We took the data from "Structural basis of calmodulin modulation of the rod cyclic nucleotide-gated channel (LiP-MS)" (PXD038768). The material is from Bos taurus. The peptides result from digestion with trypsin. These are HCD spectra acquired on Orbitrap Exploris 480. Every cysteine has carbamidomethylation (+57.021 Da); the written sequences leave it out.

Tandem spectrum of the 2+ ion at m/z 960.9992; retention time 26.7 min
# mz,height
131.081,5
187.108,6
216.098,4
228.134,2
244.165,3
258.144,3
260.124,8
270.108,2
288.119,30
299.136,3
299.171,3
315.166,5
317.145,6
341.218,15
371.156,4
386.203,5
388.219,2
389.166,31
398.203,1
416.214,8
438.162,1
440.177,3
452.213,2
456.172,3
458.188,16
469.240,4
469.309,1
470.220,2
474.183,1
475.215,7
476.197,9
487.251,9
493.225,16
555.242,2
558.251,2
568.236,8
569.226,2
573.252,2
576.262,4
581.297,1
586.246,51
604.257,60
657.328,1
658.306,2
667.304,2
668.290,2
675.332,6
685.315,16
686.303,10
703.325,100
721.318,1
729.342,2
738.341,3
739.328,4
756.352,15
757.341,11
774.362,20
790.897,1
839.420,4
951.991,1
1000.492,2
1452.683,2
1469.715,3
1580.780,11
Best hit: GPHRPAPGETPPEEKPPK
Reliability: 0.40
Precursor neutral mass: 1919.984 Da
Fragment annotation:
244.165 → y2
341.218 → y3
469.309 → y4
790.897 → b15^2
839.420 → b16^2
951.991 → parent-18^2
1000.492 → b10
1452.683 → b14
1580.780 → b15